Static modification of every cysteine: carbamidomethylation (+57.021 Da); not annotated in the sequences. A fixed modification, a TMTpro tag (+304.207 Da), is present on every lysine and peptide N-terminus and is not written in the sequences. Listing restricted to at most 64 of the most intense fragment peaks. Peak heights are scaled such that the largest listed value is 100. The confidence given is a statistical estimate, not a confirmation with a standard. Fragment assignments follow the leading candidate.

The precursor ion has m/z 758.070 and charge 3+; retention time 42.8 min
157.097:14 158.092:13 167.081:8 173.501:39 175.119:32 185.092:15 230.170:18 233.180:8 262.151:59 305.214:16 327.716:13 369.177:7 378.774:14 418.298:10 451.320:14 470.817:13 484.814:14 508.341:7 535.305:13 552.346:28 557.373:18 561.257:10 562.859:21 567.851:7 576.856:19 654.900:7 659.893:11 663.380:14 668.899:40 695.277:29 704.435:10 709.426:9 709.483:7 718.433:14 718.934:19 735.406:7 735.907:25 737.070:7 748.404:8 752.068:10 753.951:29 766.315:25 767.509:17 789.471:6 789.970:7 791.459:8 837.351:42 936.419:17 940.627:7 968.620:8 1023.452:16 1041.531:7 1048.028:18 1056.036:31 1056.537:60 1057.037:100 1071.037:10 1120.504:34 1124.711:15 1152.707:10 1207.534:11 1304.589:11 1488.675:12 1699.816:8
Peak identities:
* 157.097 = internal PS-CO
* 158.092 = y1-NH3
* 167.081 = internal PS-H2O
* 175.119 = y1
* 185.092 = internal PS
* 262.151 = y2
* 305.214 = intact tag
* 327.716 = b3-NH3 2+
* 369.177 = internal PSPS
* 418.298 = b1
* 484.814 = b6 2+
* 557.373 = b2-NH3
* 567.851 = b8-H2O 2+
* 576.856 = b8 2+
* 659.893 = b10-H2O 2+
* 668.899 = b10 2+
* 695.277 = y6
* 709.426 = b11-H2O 2+
* 718.433 = b11 2+
* 718.934 = b11 2+ isotope
* 752.068 = p-H2O 3+
* 753.951 = b12 2+
* 766.315 = y7
* 767.509 = b4-NH3
* 789.471 = b13 2+
* 789.970 = b13 2+ isotope
* 837.351 = y8
* 936.419 = y9
* 940.627 = a6
* 968.620 = b6
* 1023.452 = y10
* 1120.504 = y11
* 1124.711 = a8
* 1152.707 = b8
* 1207.534 = y12
* 1304.589 = y13
* 1488.675 = y15
Suggested sequence: LRPLPSPSPSVAAGCSESR
Certainty: very high
PTMs: only the fixed ones; Formula: C90[13C]7H163N27[15N]2O31S; Calculated mass: 2271.1966 Da; Explained intensity: 56%; Bond coverage: 12 of 18; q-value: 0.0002; Protein: Potassium/sodium hyperpolarization-activated cyclic nucleotide-gated channel 4 (Hcn4, Q9JKA7); Protein's organism: Rattus norvegicus; Observed mass: 2271.188 Da

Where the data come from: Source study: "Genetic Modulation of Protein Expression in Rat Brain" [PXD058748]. The biological material was derived from Rattus norvegicus. Cleavage enzyme: trypsin. The measurements used Orbitrap Fusion as the mass spectrometer and HCD for fragmentation.